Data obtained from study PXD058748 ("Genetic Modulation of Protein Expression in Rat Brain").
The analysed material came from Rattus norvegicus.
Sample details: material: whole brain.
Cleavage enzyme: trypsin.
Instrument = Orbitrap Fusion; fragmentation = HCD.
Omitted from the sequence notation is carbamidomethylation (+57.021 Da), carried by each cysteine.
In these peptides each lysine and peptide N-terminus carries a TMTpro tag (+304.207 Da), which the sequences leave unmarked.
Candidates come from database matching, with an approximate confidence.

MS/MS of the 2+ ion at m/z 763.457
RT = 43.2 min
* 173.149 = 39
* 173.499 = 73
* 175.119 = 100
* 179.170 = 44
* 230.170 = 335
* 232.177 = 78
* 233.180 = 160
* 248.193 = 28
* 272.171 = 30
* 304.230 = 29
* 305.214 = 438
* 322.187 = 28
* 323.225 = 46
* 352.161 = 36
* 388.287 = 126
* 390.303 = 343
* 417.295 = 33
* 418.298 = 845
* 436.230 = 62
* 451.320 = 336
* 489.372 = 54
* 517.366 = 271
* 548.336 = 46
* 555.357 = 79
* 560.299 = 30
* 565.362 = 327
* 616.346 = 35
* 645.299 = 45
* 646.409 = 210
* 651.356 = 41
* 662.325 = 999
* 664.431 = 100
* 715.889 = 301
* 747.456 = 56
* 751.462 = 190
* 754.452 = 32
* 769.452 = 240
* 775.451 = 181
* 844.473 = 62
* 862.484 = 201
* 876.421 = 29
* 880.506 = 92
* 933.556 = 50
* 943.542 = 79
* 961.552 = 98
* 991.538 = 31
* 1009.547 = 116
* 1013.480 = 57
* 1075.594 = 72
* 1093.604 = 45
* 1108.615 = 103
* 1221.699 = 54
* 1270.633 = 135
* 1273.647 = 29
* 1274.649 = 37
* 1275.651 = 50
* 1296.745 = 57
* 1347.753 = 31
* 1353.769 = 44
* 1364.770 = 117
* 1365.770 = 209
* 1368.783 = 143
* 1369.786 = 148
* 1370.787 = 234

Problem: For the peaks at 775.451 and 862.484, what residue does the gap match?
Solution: The gap amounts to 87.033; the matching residue is serine (S) at residue mass 87.032.

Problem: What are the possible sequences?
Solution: LVEESVNK - very strong

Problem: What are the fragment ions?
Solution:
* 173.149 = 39 ?
* 173.499 = 73 ?
* 175.119 = 100 ?
* 179.170 = 44 ?
* 230.170 = 335 ?
* 232.177 = 78 ?
* 233.180 = 160 ?
* 248.193 = 28 ?
* 272.171 = 30 ?
* 304.230 = 29 ?
* 305.214 = 438 whole tag
* 322.187 = 28 ?
* 323.225 = 46 ?
* 352.161 = 36 ?
* 388.287 = 126 ?
* 390.303 = 343 a1
* 417.295 = 33 ?
* 418.298 = 845 b1
* 436.230 = 62 ?
* 451.320 = 336 y1
* 489.372 = 54 a2
* 517.366 = 271 b2
* 548.336 = 46 y2-NH3
* 555.357 = 79 ?
* 560.299 = 30 ?
* 565.362 = 327 y2
* 616.346 = 35 ?
* 645.299 = 45 ?
* 646.409 = 210 b3
* 651.356 = 41 ?
* 662.325 = 999 ?
* 664.431 = 100 y3
* 715.889 = 301 ?
* 747.456 = 56 a4
* 751.462 = 190 y4
* 754.452 = 32 precursor-H2O++
* 769.452 = 240 ?
* 775.451 = 181 b4
* 844.473 = 62 b5-H2O
* 862.484 = 201 b5
* 876.421 = 29 ?
* 880.506 = 92 y5
* 933.556 = 50 a6
* 943.542 = 79 b6-H2O
* 961.552 = 98 b6
* 991.538 = 31 y6-H2O
* 1009.547 = 116 y6
* 1013.480 = 57 ?
* 1075.594 = 72 b7
* 1093.604 = 45 ?
* 1108.615 = 103 y7
* 1221.699 = 54 ?
* 1270.633 = 135 ?
* 1273.647 = 29 ?
* 1274.649 = 37 ?
* 1275.651 = 50 ?
* 1296.745 = 57 ?
* 1347.753 = 31 ?
* 1353.769 = 44 ?
* 1364.770 = 117 ?
* 1365.770 = 209 ?
* 1368.783 = 143 ?
* 1369.786 = 148 ?
* 1370.787 = 234 ?

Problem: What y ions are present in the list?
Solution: y1, y2, y3, y4, y5, y6 and y7.

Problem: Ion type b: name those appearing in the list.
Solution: b1, b2, b3, b4, b5, b6 and b7.